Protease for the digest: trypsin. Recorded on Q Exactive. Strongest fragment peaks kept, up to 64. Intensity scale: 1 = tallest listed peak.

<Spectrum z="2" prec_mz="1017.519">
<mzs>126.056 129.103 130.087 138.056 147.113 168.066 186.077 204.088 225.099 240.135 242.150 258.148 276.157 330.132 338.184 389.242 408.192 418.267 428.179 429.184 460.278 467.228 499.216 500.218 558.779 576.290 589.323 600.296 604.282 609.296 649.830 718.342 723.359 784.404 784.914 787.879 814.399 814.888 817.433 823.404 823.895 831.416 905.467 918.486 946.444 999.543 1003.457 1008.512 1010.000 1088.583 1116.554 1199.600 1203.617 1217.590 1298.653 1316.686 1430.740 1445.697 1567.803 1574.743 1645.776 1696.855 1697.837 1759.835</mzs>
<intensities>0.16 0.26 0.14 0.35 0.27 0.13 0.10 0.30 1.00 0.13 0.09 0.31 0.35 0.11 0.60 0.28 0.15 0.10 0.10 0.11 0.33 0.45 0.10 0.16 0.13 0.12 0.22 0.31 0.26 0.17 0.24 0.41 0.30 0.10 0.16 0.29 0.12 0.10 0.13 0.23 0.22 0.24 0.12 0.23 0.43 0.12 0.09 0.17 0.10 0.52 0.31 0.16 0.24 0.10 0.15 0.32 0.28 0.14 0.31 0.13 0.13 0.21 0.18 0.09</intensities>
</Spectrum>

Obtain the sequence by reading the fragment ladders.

The precursor at m/z 1017.519 with charge 2+ has a neutral mass of 2033.023 Da.

Series: y; read from: C-terminus; start: water plus a proton (19.018):
y1 147.113: +128.095 = K
y2 276.157: +129.044 = E
y3 389.242: +113.085 = L/I
y4 460.278: +71.036 = A
y5 589.323: +129.045 = E
y7 817.433: +228.110 = a gap that fits D + L/I, or E + V, or M + P (order open)
y8 918.486: +101.053 = T
y10 1088.583: +170.097 = a gap that fits A + V, or G + L/I (order open)
y11 1203.617: +115.034 = D
y12 1316.686: +113.069 = L/I
y13 1430.740: +114.054 = N
y14 1567.803: +137.063 = H
y15 1696.855: +129.052 = E
Delta (MH+ - last y): 337.18 = residues not identified by this step

b ladder, read from the N-terminal end, beginning with a proton (1.007):
b2 225.099: +224.092 = a gap that fits H + S (order open)
b3 338.184: +113.085 = L/I
b4 467.228: +129.044 = E
b5 604.282: +137.054 = H
b7 831.416: +227.134 = a gap that fits A + R, or L/I + N, or Q + V (order open)
b8 946.444: +115.028 = D
b9 1003.457: +57.013 = G
b10 1116.554: +113.097 = L/I
b11 1217.590: +101.036 = T
b13 1445.697: +228.107 = a gap that fits D + L/I, or E + V, or M + P (order open)
b14 1574.743: +129.046 = E
b15 1645.776: +71.033 = A
Gap between the last b ion and the whole peptide (MH+, less water): 370.24 = residues not identified by this step

These steps get as far as <gap 224.092>LEHNLDGLT<gap 228.107>EALEK, leaving the gaps open. Any L could be I.

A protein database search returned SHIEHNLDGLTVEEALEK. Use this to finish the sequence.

SH weighs 224.091, for the gap of 224.092.
VE weighs 228.111, for the gap of 228.107.
Its calculated mass is 2033.007 Da, and the precursor gives 2033.023.

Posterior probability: 99%
Matched peaks: 147.113 y1+ +K, 276.157 y2+ +E, 389.242 y3+ +L, 460.278 y4+ +A, 589.323 y5+ +E, 817.433 y7+ +VE, 918.486 y8+ +T, 1088.583 y10+ +GL, 1203.617 y11+ +D, 1316.686 y12+ +L, 1430.740 y13+ +N, 1567.803 y14+ +H, 784.404 y14++, 1696.855 y15+ +E, 905.467 y16++ +I, 225.099 b2+ +SH, 338.184 b3+ +I, 467.228 b4+ +E, 604.282 b5+ +H, 831.416 b7+ +NL, 946.444 b8+ +D, 1003.457 b9+ +G, 1116.554 b10+ +L, 558.779 b10++, 1217.590 b11+ +T, 609.296 b11++, 1445.697 b13+ +VE, 723.359 b13++, 1574.743 b14+ +E, 787.879 b14++, 1645.776 b15+ +A, 823.404 b15++, 129.103 y1-H2O+, 130.087 y1-NH3+, 258.148 y2-H2O+, 814.399 b7-NH3+, 1199.600 b11-H2O+, 600.296 b11-H2O++, 1298.653 b12-H2O+, 649.830 b12-H2O++, 814.888 b15-NH3++, 576.290 a5+, 1008.512 p-H2O++, 330.132 internal-EEA